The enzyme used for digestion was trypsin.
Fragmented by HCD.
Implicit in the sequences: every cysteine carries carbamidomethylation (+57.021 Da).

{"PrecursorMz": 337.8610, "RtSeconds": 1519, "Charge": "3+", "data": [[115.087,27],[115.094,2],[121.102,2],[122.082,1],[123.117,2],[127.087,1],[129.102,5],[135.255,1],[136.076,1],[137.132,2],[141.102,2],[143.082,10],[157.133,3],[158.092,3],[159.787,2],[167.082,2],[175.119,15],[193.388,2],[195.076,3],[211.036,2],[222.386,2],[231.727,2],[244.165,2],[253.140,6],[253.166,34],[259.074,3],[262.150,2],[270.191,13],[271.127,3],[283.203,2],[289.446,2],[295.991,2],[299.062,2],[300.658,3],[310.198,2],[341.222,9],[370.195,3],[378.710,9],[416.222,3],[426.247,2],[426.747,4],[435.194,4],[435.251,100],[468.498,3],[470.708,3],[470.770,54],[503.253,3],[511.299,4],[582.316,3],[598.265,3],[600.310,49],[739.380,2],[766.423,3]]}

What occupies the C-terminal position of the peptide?
Arginine, written R.

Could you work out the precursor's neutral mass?
Neutral mass = 3 × (m/z − 1.00728) = 1010.561 Da.

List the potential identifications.
AALRPSGPSR
Confidence: 99%

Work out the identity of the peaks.
175.119 = y1+ | 262.150 = y2+ | 416.222 = y4+ | 503.253 = y5+ | 600.310 = y6+ | 300.658 = y6++ | 378.710 = y7++ | 435.251 = y8++ | 470.770 = y9++ | 143.082 = b2+ | 158.092 = y1-NH3+ | 739.380 = y7-NH3+ | 370.195 = y7-NH3++ | 426.247 = y8-H2O++ | 115.087 = a2+ | 270.191 = int LR

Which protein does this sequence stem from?
Contactin-associated protein-like 3B (CNTNAP3B, Q96NU0), residues 1181 to 1190 (shared; other genes: 1).